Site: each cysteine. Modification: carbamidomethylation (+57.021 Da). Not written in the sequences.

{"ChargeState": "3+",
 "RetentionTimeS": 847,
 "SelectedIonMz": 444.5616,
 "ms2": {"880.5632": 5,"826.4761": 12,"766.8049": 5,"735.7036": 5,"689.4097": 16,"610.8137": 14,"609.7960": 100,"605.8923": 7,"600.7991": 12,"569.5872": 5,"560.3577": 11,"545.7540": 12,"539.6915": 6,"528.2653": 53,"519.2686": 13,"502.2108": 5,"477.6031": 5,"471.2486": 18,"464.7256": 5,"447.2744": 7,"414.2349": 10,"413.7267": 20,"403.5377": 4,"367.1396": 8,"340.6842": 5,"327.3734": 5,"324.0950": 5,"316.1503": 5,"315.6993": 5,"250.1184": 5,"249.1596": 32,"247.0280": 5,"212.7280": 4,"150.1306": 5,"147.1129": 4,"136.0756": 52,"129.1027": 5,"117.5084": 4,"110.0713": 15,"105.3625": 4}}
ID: LYNN[Deamidated]HEIRSGK 90%; or LYN[Deamidated]NHEIRSGK 5%
Same sequence; the site is what is uncertain.
PTMs: deamidation on N4
Elemental formula: C57H90N18O19
Monoisotopic mass: 1330.6630 Da
Intensity explained: 68%
Cleavages seen: 7 of 10
Protein match: Heterogeneous nuclear ribonucleoprotein Q (SYNCRIP, O60506)
Protein positions: 222-232
Protein's organism: Homo sapiens
Neutral mass: 1330.663 Da
Fragment annotation under the best match:
y1	147.1129
y4	447.2744
y5	560.3577
y7(2+)	413.7267
y8(2+)	471.2486
y9(2+)	528.2653
y10(2+)	609.7960
y1-18	129.1027
y9-18(2+)	519.2686
y10-18(2+)	600.7991
a2	249.1596
internal-NN[Deamidated]H	367.1396
immonium H	110.0713
immonium Y	136.0756

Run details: Organism of origin: Homo sapiens. Proteins were digested with trypsin. Fragmentation: HCD.